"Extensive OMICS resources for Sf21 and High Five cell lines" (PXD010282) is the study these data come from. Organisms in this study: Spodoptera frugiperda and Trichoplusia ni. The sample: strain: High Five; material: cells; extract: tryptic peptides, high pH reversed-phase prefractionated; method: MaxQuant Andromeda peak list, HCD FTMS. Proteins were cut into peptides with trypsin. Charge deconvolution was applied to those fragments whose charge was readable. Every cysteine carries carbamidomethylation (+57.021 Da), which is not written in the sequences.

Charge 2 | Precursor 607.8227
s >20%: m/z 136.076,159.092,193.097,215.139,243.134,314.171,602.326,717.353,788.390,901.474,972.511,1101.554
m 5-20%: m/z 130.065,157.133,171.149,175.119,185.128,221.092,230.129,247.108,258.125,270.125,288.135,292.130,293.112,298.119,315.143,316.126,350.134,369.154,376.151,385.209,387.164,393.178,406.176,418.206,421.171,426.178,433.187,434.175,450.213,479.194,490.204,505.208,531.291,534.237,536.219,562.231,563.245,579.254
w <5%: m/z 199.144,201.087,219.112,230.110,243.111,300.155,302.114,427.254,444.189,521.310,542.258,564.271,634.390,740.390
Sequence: LEALADALNER
Match confidence: 99%
Other possibilities: n/a
Modified residues: none; Mass error: +0.5 ppm; Share of listed intensity explained: 55%; Bond coverage: 9 of 10; Neutral mass: 1213.631 Da; Order not shown by the fragments: N9-E10
Ion assignments:
157.133 int(AL-CO)
175.119 y1
185.128 int(AL)
201.087 int(EA)
215.139 a2
243.134 b2
300.155 int(LAD)
314.171 b3
385.209 int(EALA)
418.206 y3
427.254 b4
531.291 y4
602.326 y5
717.353 y6
788.390 y7
901.474 y8
972.511 y9
1101.554 y10